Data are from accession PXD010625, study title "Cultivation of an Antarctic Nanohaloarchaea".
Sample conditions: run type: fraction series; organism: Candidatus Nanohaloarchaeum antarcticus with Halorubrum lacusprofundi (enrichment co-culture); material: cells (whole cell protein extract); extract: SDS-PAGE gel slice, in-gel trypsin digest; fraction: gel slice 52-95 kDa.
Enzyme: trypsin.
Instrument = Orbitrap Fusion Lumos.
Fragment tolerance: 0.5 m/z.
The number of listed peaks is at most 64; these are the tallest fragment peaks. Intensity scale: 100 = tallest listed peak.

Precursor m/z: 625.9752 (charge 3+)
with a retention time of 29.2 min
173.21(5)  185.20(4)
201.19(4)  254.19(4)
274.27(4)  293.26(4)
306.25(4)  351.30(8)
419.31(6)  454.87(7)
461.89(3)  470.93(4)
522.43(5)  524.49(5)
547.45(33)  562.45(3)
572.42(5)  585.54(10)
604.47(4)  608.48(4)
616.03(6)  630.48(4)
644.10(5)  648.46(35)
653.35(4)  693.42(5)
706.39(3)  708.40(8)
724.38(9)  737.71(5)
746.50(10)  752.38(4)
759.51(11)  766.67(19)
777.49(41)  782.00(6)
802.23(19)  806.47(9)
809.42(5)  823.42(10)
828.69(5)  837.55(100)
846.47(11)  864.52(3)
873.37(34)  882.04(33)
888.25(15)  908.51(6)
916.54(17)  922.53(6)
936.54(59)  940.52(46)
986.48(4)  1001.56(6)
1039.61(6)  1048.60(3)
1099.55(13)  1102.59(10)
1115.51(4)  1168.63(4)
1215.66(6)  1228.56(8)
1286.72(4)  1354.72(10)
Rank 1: IAEAHGEEVYETPVGFK
Match confidence: near certain
Calculated monoisotopic mass: 1874.9050 Da
Neutral mass: 1874.904 Da
Order not fixed by the main ion series: G6-E7, P13-V14, G15-K17
Peak assignments: b8 or y15-H2O++ = 837.55; b9 = 936.54; y8 = 940.52; y7 = 777.49; y6 = 648.46; y5 = 547.45; y16++ = 882.04; b10 = 1099.55; y15++ = 846.47; y7-H2O = 759.51; y13++ = 746.50; y12 = 1354.72; y3 = 351.30; b7 = 708.40; b11 = 1228.56; y9 = 1039.61; b8++ = 419.31; y14++ = 782.00; y8-H2O = 922.53; b5 = 522.43; y8++ = 470.93; y10 = 1168.63; y6-H2O = 630.48; b2 = 185.20; y5++ = 274.27; y8-H2O++ = 461.89